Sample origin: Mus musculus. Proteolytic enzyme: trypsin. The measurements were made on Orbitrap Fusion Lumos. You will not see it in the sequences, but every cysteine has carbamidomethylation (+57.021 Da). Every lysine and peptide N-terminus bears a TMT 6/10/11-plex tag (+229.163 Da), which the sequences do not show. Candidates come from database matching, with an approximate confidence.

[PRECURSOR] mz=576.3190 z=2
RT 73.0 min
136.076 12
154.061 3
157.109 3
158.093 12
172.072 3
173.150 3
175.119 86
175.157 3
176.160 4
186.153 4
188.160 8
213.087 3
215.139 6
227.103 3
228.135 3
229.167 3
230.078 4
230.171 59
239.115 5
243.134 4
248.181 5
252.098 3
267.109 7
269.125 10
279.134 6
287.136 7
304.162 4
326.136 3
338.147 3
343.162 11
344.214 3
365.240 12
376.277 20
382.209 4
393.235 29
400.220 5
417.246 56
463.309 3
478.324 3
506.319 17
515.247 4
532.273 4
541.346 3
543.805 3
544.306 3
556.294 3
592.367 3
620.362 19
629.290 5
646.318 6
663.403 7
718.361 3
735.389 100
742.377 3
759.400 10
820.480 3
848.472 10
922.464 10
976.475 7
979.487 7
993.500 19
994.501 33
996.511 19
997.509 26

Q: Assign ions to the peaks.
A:
m/z 175.119: y1 +R
m/z 304.162: y2 +E
m/z 417.246: y3 +L
m/z 532.273: y4 +D
m/z 646.318: y5 +N
m/z 759.400: y6 +L
m/z 393.235: b1 +Y
m/z 506.319: b2 +L
m/z 620.362: b3 +N
m/z 735.389: b4 +D
m/z 848.472: b5 +L
m/z 157.109: y1-H2O
m/z 158.093: y1-NH3
m/z 287.136: y2-NH3
m/z 400.220: y3-NH3
m/z 515.247: y4-NH3
m/z 629.290: y5-NH3
m/z 742.377: y6-NH3
m/z 718.361: b4-NH3
m/z 365.240: a1
m/z 478.324: a2
m/z 592.367: a3
m/z 820.480: a5
m/z 215.139: LE-CO internal
m/z 228.135: LN internal
m/z 230.078: ND internal
m/z 243.134: LE internal
m/z 343.162: LND internal
m/z 136.076: immonium Y
m/z 230.171: tag ion

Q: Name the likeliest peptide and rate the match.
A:
1) YLNDLER	high, 99%

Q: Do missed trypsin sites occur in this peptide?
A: No site was missed.